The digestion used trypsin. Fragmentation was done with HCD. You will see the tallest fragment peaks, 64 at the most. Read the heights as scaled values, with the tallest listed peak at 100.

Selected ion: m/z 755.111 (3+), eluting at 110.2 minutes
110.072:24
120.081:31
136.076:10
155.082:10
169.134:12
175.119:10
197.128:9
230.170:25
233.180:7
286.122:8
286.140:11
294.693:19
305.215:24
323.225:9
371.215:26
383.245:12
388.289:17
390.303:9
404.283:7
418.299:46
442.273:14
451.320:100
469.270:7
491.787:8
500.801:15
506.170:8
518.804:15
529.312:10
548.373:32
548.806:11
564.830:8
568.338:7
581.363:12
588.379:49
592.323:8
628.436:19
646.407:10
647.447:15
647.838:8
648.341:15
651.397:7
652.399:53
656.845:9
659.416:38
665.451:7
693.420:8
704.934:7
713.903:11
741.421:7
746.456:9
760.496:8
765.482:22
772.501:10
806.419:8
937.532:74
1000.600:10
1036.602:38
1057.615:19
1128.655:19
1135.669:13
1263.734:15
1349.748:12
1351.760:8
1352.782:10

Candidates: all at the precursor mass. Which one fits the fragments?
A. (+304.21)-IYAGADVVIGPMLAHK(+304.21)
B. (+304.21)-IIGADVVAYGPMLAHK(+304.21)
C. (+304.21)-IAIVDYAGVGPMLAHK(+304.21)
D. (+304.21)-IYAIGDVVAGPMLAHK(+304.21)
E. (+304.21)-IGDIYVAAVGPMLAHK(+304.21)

(+304.21)-IYAIGDVVAGPMLAHK(+304.21), listed as D. Looking at matched b and y ions, we get 13 for A, 11 for B, 11 for C, 19 for D and 12 for E.

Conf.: very strong
Fragment matches: y1 +K(+304.21) (451.320), y2 +H (588.379), y2²⁺ (294.693), y3 +A (659.416), y4 +L (772.501), y6 +PM (1000.600), y6²⁺ (500.801), y7 +G (1057.615), y7²⁺ (529.312), y8 +A (1128.655), y8²⁺ (564.830), b1 +(+304.21)-I (418.299), b2 +Y (581.363), b3 +A (652.399), b4 +I (765.482), b6 +GD (937.532), b7 +V (1036.602), b8 +V (1135.669), b10 +AG (1263.734), a1 (390.303), internal-GP (155.082), internal-GPM (286.122), internal-IGD (286.140), Imm-H (110.072), Imm-Y (136.076), whole tag (305.215)